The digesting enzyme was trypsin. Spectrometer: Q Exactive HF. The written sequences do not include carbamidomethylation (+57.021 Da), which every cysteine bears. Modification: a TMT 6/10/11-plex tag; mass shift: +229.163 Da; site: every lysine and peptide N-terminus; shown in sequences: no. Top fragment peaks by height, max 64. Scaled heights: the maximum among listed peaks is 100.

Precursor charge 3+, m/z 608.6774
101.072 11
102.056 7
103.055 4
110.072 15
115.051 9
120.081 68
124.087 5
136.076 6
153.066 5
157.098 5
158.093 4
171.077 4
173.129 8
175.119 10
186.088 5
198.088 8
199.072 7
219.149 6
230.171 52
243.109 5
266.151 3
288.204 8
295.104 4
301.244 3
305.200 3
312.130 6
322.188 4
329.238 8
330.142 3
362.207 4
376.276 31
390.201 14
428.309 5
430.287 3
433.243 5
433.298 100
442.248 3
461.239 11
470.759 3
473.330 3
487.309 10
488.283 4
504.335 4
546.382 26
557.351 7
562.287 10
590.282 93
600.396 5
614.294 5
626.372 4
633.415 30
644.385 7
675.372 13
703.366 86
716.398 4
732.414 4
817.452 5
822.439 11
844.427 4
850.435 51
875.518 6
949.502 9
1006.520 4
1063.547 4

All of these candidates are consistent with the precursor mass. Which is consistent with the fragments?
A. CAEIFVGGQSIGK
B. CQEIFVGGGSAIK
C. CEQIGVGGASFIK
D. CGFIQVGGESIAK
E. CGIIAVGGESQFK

A

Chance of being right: 99%
Annotated peaks: 376.28 -> y_1 +K, 433.30 -> y_2 +G, 546.38 -> y_3 +I, 633.42 -> y_4 +S, 875.52 -> y_7 +GGQ, 390.20 -> b_1 +C, 461.24 -> b_2 +A, 590.28 -> b_3 +E, 703.37 -> b_4 +I, 850.44 -> b_5 +F, 949.50 -> b_6 +V, 1006.52 -> b_7 +G, 1063.55 -> b_8 +G, 362.21 -> a_1, 433.24 -> a_2, 562.29 -> a_3, 675.37 -> a_4, 822.44 -> a_5, 115.05 -> int(GG), 157.10 -> int(VG), 158.09 -> int(GQ-CO), 186.09 -> int(GQ), 243.11 -> int(GGQ), 330.14 -> int(GGQS), 101.07 -> immonium Q, 102.06 -> immonium E, 120.08 -> immonium F, 230.17 -> intact tag